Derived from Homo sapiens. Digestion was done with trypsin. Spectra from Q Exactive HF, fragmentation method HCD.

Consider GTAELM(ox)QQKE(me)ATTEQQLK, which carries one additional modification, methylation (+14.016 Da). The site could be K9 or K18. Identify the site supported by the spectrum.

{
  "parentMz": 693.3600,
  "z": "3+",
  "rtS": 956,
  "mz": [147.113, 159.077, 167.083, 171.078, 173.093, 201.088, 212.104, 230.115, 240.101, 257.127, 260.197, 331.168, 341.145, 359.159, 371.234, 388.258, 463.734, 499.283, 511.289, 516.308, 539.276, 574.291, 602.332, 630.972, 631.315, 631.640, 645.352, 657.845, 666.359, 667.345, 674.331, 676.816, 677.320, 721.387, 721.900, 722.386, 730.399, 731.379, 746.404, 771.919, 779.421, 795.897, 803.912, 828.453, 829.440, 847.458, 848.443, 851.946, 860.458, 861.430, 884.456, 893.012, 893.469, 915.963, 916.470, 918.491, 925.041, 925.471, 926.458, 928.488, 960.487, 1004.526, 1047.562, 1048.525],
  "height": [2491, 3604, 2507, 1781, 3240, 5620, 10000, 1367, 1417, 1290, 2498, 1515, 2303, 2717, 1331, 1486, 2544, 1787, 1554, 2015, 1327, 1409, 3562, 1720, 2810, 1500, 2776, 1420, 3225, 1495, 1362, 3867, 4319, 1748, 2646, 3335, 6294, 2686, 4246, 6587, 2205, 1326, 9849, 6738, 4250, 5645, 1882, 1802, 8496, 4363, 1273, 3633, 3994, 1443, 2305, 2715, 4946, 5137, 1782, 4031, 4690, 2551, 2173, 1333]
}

GTAELM(ox)QQK(me)E(me)ATTEQQLK, modified at K9. Putting the modification on K9 matches y5 at 645.352, y6 at 746.404 and y7 at 847.458; putting it on K18 does not.

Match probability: 0.90
Peak identities:
y1	147.113
b2	159.077
int. TA	173.093
int. AE	201.088
b3-H2O	212.104
b3	230.115
int. QQ	257.127
y2	260.197
b4-H2O	341.145
b4	359.159
y3-NH3	371.234
y3	388.258
y4-NH3	499.283
y4	516.308
y10²⁺	602.332
y5	645.352
y11-NH3²⁺	657.845
y11²⁺	666.359
y12-H2O²⁺	721.387
y12²⁺	730.399
y6	746.404
y13²⁺	803.912
y14-CH4SO²⁺	828.453
y7-H2O	829.440
y7	847.458
y14-NH3²⁺	851.946
y14²⁺	860.458
y15-H2O²⁺	915.963
y15-NH3²⁺	916.470
y8	918.491
y16-CH4SO²⁺	928.488
y16²⁺	960.487